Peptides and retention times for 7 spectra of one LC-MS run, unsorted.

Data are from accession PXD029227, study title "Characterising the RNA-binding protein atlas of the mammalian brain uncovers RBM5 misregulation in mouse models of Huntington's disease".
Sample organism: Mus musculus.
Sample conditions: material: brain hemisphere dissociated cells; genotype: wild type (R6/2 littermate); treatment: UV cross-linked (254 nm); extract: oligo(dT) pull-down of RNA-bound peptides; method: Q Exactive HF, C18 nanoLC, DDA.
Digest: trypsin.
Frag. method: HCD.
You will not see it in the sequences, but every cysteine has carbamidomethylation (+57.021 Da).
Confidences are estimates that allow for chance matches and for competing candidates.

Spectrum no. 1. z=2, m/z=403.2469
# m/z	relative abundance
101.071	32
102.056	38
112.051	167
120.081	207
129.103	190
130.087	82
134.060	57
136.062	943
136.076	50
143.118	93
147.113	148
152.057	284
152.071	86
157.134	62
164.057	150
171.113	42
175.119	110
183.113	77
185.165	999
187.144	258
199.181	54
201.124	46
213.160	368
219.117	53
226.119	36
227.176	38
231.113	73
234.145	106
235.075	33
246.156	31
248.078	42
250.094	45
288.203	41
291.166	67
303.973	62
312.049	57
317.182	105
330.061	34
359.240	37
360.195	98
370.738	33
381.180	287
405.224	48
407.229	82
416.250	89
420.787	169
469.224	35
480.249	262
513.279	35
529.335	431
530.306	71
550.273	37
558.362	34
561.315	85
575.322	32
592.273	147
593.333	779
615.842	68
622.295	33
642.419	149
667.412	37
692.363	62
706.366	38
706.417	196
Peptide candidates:
- VLLVM[+15.9949]SK (99%)
What each peak is:
129.103  y1-H2O
130.087  y1-NH3
147.113  y1
185.165  a2
213.160  b2
234.145  y2
317.182  y3-CH4SO
360.195  internal-LVM[+15.9949]
381.180  y3
416.250  y4-CH4SO
480.249  y4
529.335  y5-CH4SO
575.322  y5-H2O
593.333  y5
642.419  y6-CH4SO
706.417  y6
Recorded at 28.5 min

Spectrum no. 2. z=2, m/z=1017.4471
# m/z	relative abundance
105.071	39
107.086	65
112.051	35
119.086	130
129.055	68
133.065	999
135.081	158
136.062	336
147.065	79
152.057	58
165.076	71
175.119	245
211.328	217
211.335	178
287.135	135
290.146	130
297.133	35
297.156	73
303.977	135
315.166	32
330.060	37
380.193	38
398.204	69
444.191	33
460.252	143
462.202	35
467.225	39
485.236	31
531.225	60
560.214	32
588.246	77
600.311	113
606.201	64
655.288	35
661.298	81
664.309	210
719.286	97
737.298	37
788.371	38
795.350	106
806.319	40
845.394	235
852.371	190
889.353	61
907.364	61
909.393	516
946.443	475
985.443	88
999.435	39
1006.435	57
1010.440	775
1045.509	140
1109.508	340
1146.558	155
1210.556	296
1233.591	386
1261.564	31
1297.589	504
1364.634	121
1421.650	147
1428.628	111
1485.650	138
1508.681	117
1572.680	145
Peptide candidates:
- LGGSM[+15.9949]SGMSTVTGGMGM[+15.9949]GLDR (98%)
What each peak is:
175.119  y1
290.146  y2
297.156  b4-H2O
315.166  b4
398.204  b5-CH4SO
444.191  b5-H2O
460.252  y4
462.202  b5
485.236  b6-CH4SO
531.225  b6-H2O
588.246  b7-H2O
600.311  y6-CH4SO
664.309  y6
719.286  b8-H2O
737.298  b8
788.371  y8-CH4SO
795.350  y7
806.319  b9-H2O
845.394  y9-CH4SO
852.371  y8
907.364  b10-H2O
909.393  y9
946.443  y10-CH4SO
985.443  precursor-CH4SO(2+)
1006.435  b11-H2O
1010.440  y10
1045.509  y11-CH4SO
1109.508  y11
1146.558  y12-CH4SO
1210.556  y12
1233.591  y13-CH4SO
1297.589  y13
1364.634  y14-CH4SO
1421.650  y15-CH4SO
1428.628  y14
1485.650  y15
1508.681  y16-CH4SO
1572.680  y16
Recorded at 48.8 min

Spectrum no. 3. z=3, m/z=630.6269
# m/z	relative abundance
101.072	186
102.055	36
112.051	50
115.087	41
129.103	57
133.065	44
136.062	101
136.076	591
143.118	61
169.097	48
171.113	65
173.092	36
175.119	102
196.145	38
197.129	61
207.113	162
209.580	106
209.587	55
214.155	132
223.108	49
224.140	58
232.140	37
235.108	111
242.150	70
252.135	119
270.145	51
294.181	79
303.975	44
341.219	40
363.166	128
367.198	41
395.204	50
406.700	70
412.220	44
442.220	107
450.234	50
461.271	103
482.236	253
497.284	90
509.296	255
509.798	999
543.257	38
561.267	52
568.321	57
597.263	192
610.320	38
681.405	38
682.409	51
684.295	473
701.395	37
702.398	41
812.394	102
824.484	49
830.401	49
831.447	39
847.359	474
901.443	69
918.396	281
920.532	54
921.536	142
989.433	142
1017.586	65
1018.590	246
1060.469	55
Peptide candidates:
- YAQPTPATAAAYSDSYGR (99%)
What each peak is:
101.072  imm(Q)
136.076  imm(Y)
169.097  internal-PA
173.092  internal-AT
175.119  y1
207.113  a2
232.140  y2
235.108  b2
252.135  internal-TPA-H2O
270.145  internal-TPA
363.166  b3
367.198  internal-PTPA
395.204  y3
412.220  internal-PATAA
482.236  y4
543.257  b5-H2O
561.267  b5
597.263  y5
684.295  y6
812.394  b8-H2O
830.401  b8
847.359  y7
901.443  b9
918.396  y8
989.433  y9
1060.469  y10
Likely also present: QLPPAALAPGAPR/2 at m/z 629.87, with b2 242.150, y5 497.284, y6 568.321, y7 681.405, y10 920.532, y11 1017.586
Recorded at 44.1 min

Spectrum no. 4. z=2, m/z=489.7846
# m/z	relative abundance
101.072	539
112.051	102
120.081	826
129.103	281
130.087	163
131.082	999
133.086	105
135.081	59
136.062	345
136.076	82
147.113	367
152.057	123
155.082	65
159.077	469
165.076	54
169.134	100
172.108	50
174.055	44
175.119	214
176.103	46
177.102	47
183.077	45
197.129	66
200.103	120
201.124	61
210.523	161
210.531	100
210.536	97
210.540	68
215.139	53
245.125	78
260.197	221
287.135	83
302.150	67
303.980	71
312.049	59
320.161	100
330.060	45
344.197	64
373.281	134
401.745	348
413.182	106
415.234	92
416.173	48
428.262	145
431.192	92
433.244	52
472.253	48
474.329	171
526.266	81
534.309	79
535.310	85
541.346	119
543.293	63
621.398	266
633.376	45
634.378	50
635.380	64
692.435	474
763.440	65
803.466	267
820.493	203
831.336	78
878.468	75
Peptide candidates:
- SAQAFTLLK (99%)
What each peak is:
101.072  imm(Q)
120.081  imm(F)
129.103  y1-H2O
130.087  y1-NH3
131.082  a2
147.113  y1
159.077  b2
172.108  internal-AQ-CO
197.129  internal-TL-H2O
200.103  internal-AQ
215.139  internal-TL
260.197  y2
287.135  b3
302.150  internal-AFT-H2O
320.161  internal-AFT
373.281  y3
401.745  y7-H2O(2+)
433.244  internal-AFTL
474.329  y4
621.398  y5
692.435  y6
803.466  y7-NH3
820.493  y7
Recorded at 49.4 min

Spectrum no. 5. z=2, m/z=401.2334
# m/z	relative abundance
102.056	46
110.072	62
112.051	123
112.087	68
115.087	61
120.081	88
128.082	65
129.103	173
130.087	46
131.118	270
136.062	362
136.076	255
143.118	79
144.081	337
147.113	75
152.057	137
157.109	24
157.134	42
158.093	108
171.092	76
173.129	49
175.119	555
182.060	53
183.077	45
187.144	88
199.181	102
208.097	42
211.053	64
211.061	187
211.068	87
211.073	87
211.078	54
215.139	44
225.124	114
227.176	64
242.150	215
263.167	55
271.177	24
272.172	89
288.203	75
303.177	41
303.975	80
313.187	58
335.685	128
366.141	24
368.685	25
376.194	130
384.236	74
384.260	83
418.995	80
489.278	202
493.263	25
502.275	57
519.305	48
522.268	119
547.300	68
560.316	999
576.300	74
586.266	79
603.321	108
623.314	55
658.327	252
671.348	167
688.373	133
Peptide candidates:
- LQALSNR (95%)
What each peak is:
112.087  imm(R-NH3)
157.109  y1-H2O
158.093  y1-NH3
175.119  y1
225.124  b2-NH3
242.150  b2
313.187  b3
335.685  y6-H2O(2+)
376.194  y3
489.278  y4
560.316  y5
671.348  y6-NH3
688.373  y6
Recorded at 18.2 min

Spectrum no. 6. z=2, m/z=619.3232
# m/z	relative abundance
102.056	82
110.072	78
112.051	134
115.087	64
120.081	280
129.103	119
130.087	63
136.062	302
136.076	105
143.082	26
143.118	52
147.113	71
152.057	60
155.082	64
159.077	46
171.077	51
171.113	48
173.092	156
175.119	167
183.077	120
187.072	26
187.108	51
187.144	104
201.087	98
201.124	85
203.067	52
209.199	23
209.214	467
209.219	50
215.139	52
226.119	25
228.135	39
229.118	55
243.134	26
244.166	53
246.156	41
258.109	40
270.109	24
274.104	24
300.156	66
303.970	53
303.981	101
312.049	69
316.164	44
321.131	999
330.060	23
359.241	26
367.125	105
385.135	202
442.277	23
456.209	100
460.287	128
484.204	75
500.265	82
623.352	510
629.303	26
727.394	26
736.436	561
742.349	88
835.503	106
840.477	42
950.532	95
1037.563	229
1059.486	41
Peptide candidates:
- EASDVLYTIAR (99%)
What each peak is:
102.056  a1
136.076  imm(Y)
173.092  a2
175.119  y1
183.077  b2-H2O
201.087  b2
246.156  y2
270.109  b3-H2O
274.104  internal-ASD
359.241  y3
385.135  b4-H2O
442.277  y4-H2O
460.287  y4
484.204  b5-H2O
623.352  y5
736.436  y6
835.503  y7
950.532  y8
1037.563  y9
Recorded at 53.7 min

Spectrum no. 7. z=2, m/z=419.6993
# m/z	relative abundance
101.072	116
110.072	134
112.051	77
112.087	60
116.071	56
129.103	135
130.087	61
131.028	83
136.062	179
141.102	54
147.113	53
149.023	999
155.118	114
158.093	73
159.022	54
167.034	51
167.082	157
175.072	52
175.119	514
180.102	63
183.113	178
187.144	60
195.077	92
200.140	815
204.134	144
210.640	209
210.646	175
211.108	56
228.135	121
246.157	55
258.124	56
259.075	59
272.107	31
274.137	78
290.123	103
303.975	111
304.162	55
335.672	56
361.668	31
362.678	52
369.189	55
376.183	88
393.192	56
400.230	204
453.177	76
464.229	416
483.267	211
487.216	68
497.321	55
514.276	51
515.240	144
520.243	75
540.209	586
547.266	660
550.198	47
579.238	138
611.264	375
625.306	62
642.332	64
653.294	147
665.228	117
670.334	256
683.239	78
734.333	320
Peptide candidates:
- NLM[+15.9949]AM[+15.9949]AR (99%)
What each peak is:
112.087  imm(R-NH3)
158.093  y1-NH3
175.119  y1
200.140  a2
211.108  b2-NH3
228.135  b2
246.157  y2
362.678  y6(2+)
393.192  y3
400.230  y4-CH4SO
464.229  y4
547.266  y5-CH4SO
611.264  y5
Recorded at 11.8 min